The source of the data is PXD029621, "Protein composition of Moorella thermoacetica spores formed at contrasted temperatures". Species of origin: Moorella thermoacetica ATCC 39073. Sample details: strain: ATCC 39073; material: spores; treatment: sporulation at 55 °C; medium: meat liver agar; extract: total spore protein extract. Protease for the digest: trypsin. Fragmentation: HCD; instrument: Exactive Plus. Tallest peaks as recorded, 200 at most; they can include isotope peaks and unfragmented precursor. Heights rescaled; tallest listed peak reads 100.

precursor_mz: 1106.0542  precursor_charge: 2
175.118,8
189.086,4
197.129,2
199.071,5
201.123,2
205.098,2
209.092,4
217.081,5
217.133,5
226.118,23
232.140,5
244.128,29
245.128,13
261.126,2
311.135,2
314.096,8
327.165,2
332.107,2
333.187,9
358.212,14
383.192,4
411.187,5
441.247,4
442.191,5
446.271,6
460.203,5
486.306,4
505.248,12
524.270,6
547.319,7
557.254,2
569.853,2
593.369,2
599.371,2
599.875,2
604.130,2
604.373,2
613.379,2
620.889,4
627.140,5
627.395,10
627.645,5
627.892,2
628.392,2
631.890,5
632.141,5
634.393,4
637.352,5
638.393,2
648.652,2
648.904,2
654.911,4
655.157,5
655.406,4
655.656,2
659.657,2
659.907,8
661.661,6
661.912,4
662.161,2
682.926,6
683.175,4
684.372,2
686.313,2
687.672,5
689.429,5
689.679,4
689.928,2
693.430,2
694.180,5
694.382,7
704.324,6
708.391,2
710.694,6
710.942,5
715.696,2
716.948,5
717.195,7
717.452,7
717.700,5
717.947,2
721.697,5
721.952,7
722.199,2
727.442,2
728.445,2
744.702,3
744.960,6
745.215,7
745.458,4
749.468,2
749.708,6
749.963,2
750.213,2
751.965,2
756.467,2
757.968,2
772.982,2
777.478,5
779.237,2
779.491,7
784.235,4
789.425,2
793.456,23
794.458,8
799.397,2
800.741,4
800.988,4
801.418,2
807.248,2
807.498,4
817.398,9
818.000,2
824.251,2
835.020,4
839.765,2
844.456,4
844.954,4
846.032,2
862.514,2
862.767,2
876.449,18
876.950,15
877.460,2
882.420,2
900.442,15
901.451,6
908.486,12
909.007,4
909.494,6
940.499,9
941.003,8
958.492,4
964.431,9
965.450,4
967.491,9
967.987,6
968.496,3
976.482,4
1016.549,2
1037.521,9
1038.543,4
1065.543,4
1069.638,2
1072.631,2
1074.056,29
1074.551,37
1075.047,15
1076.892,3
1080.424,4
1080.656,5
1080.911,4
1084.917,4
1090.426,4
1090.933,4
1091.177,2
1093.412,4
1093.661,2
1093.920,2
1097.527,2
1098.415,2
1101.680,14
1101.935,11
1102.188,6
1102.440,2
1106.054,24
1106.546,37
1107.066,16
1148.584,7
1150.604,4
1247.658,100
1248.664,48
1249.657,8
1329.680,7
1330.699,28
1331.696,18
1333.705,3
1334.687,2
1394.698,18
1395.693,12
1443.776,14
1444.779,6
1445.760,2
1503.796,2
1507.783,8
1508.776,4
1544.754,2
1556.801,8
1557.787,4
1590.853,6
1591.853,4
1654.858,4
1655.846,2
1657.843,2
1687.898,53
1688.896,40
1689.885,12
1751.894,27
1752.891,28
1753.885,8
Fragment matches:
175.118: y1
189.086: a2
199.071: b2-H2O
217.081: b2
232.140: y2
314.096: b3-H2O
332.107: b3
333.187: y3
358.212: internal-PFL
442.191: b4-H2O
446.271: y4
460.203: b4
486.306: internal-KPFL
505.248: internal-PFLM(ox)
547.319: y5
557.254: b5
686.313: b6-H2O
694.382: y6
704.324: b6
793.456: y7
794.458: y7 iso1
799.397: b7-H2O
817.398: b7
844.456: y15-CH4SO^2
844.954: y15-CH4SO^2 iso1
876.449: y15^2
876.950: y15^2 iso1
900.442: b8-CH4SO
901.451: b8-CH4SO iso1
908.486: y8
909.494: y8 iso1
940.499: y16^2
941.003: y16^2 iso1
964.431: b8
1037.521: y9
1074.056: parent-CH4SO^2
1074.551: parent-CH4SO^2 iso1
1075.047: parent-CH4SO^2 iso2
1097.527: parent-NH3^2
1106.054: parent^2
1106.546: parent^2 iso1
1150.604: y10
1247.658: y11
1248.664: y11 iso1
1249.657: y11 iso2
1330.699: y12-CH4SO
1331.696: y12-CH4SO iso1
1394.698: y12
1395.693: y12 iso1
1443.776: y13-CH4SO
1444.779: y13-CH4SO iso1
1507.783: y13
1508.776: y13 iso1
1590.853: y14-CH4SO
1591.853: y14-CH4SO iso1
1654.858: y14
1687.898: y15-CH4SO
1688.896: y15-CH4SO iso1
1689.885: y15-CH4SO iso2
1751.894: y15
1752.891: y15 iso1
1753.885: y15 iso2
Rank 1: DTDKPFLM(ox)PIEDVFTITGR
P(correct): 99%
Calculated monoisotopic mass: 2210.0929 Da; Precursor mass error: +0.4 ppm; Matched intensity: 60%; Backbone bonds with an ion: 17 of 18; Measured neutral mass: 2210.094 Da; Order taken from the database: D1-T2